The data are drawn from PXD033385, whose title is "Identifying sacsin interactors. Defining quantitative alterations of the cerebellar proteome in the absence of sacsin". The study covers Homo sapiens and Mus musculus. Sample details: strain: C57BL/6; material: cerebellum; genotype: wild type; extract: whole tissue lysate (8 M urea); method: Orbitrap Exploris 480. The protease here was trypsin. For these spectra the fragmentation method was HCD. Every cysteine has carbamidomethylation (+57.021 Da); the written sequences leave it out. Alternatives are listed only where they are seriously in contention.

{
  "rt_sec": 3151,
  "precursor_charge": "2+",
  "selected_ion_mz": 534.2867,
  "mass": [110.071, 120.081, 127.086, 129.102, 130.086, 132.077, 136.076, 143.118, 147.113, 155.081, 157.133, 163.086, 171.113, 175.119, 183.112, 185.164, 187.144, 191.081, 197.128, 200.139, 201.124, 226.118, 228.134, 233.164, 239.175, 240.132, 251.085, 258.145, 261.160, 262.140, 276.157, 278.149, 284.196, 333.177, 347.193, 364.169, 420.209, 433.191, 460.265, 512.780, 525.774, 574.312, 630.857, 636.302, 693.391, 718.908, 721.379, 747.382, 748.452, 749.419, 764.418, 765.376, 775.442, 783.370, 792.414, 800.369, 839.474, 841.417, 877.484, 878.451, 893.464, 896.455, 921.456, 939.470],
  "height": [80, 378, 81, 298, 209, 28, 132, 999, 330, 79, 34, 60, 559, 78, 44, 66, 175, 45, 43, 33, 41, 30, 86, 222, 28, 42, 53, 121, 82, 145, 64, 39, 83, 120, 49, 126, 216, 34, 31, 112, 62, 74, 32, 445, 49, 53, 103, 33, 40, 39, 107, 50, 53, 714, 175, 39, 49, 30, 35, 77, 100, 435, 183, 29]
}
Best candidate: (+43.01)-FIRNFAEK
Match confidence: 85%
Not ruled out: another sequence or form (15%)
Chemical formula: C49H74N14O13 | Calculated monoisotopic mass: 1066.5560 Da | Error: +2.7 ppm | Share of listed intensity explained: 29% | Cleavages seen: 7 of 7 | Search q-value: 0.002 | From protein: ATP synthase F(0) complex subunit g, mitochondrial (Atp5mg, Q9CPQ8) | Position in protein: 4-11 | Species: Mus musculus
Annotation: y1 (147.113) | y2 (276.157) | y3 (347.193) | y6 (764.418) | y7 (877.484) | b1 (191.081) | b3 (460.265) | b4 (574.312) | b5 (721.379) | b6 (792.414) | b7 (921.456) | y1-H2O (129.102) | y1-NH3 (130.086) | y2-H2O (258.145) | y6-NH3 (747.382) | a1 (163.086) | a7 (893.464) | prec-NH3^2 (525.774) | imm F (120.081)